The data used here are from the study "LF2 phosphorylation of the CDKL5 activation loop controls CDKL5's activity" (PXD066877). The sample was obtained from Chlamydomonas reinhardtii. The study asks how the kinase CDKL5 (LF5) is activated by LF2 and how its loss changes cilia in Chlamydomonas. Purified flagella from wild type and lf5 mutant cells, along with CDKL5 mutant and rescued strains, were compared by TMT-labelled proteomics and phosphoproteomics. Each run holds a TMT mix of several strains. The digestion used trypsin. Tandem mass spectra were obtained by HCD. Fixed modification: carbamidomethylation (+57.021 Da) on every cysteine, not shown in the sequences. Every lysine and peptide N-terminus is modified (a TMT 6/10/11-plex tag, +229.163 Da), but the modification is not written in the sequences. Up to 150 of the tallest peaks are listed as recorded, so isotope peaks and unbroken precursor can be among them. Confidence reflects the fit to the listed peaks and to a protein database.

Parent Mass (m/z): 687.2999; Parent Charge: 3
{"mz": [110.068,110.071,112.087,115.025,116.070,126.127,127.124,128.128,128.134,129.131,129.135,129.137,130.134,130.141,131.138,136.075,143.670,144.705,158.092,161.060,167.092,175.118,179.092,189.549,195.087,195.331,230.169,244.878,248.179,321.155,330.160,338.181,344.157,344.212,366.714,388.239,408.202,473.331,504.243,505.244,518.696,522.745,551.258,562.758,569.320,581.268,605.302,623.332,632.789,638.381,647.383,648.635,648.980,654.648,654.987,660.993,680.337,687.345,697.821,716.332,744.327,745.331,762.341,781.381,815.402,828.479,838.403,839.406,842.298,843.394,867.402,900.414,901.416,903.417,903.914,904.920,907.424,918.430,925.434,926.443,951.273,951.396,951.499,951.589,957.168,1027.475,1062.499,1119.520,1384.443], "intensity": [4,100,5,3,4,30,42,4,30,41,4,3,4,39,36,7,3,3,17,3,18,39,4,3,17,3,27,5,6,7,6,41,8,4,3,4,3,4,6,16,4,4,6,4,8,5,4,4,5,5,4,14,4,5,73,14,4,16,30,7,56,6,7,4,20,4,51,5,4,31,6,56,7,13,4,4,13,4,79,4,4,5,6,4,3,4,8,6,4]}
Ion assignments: 175.118 y1 +R, 338.181 y2 +Y, 581.268 y4 +NE, 680.337 y5 +V, 781.381 y6 +T, 838.403 y7 +G, 925.434 y8 +S, 1062.499 y9 +H, 1119.520 y10 +G, 344.212 b1 +N, 504.243 b2 +C, 842.298 b6, 158.092 y1-NH3, 321.155 y2-NH3, 907.424 y8-H2O, 522.745 y9-H2O^2, 551.258 y10-H2O^2, 744.327 b6-H3PO4, 843.394 b7-H3PO4, 900.414 b8-H3PO4, 562.758 b10-H3PO4^2, 167.092 int. GH-CO, 195.087 int. GH, 110.071 H immonium, 112.087 R-NH3 immonium, 136.075 Y immonium, 230.169 intact tag, 126.127 tag reporter, 127.124 tag reporter, 128.128 tag reporter, 128.134 tag reporter, 129.131 tag reporter, 129.135 tag reporter, 129.137 tag reporter, 130.134 tag reporter, 130.141 tag reporter, 131.138 tag reporter, 745.331 b6-H3PO4 M+1, 839.406 y7 M+1, 901.416 b8-H3PO4 M+1, 926.443 y8 M+1
Putative peptide: NCGS[Phospho]GGVGHSGTVNEYR
Confidence in the match: 0.99
Chemical formula: C77[13C]4H128N26[15N]O32PS; Explained intensity: 70%; Cleavages seen: 12 of 16; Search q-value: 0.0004; Organism: Chlamydomonas reinhardtii; Precursor neutral mass: 2058.878 Da